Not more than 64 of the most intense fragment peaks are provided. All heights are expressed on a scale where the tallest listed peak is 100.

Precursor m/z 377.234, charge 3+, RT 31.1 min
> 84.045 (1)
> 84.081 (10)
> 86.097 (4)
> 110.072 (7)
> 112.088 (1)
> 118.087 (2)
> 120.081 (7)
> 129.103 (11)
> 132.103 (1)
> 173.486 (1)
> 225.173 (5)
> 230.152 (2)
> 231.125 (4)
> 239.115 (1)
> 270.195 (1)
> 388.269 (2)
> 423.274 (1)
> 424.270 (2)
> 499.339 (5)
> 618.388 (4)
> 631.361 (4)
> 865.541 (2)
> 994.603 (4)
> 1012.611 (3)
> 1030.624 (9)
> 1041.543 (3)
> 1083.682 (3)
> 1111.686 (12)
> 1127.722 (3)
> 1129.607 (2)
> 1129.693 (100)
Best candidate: RLTKHTKFV (99%)
Theoretical neutral mass: 1128.6768 Da; Intensity explained: 72%; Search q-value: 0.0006; Protein: Large ribosomal subunit protein eL36 (RPL36, Q9Y3U8); Residues: 32-40; Organism: Homo sapiens; Neutral mass: 1128.680 Da
Ion assignments:
- 84.08: imm(K-NH3)
- 86.10: imm(L/I)
- 110.07: imm(H)
- 112.09: imm(R-NH3)
- 118.09: y1
- 120.08: imm(F)
- 270.20: b2
- 424.27: b7-H2O++
- 499.34: b4
- 618.39: b5-H2O
- 631.36: y5
- 865.54: b7
- 994.60: b8-H2O
- 1012.61: b8
- 1129.69: prec

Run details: Derived from Homo sapiens. Sample conditions: run type: fraction series; strain: SK-N-MC expressing HLA-A*02:01; material: cells; health: Ewing sarcoma; treatment: untreated; extract: HLA class I peptides (bb7.2 immunoprecipitation); fraction: 4. The peptides were analyzed without enzymatic digestion. Tandem mass spectra were obtained on Orbitrap Fusion.